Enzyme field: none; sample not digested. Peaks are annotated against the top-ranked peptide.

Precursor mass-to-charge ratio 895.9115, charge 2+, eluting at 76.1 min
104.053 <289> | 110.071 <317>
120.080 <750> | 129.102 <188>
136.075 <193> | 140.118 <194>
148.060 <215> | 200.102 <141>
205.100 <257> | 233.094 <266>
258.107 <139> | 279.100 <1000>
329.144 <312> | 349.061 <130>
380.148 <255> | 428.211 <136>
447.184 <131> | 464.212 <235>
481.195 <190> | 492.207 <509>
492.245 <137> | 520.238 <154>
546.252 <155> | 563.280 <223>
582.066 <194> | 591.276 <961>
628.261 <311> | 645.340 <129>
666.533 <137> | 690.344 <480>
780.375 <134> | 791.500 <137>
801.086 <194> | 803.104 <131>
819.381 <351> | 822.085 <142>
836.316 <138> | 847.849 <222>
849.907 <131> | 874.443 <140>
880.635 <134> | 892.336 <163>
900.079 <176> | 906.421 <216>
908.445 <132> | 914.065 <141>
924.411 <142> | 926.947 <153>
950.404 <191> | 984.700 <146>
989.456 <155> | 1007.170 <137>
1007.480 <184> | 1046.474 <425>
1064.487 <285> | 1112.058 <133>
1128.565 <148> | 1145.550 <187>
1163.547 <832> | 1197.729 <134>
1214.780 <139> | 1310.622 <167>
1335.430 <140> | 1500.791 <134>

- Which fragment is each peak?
  immonium M	104.053
immonium F	120.080
immonium Y	136.075
y1	148.060
b3	200.102
internal TM-CO	205.100
internal TM	233.094
internal GAE	258.107
y2	279.100
b4	329.144
y3	380.148
a5	464.212
y4	481.195
b5	492.207
a6	563.280
b6	591.276
y5	628.261
b7	690.344
b8	819.381
b9	906.421
b10-H2O	989.456
b11-H2O	1046.474
b11	1064.487
b12-H2O	1145.550
b12	1163.547
b13	1310.622

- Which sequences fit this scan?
  AGAEYVVESTGVFTTME - firm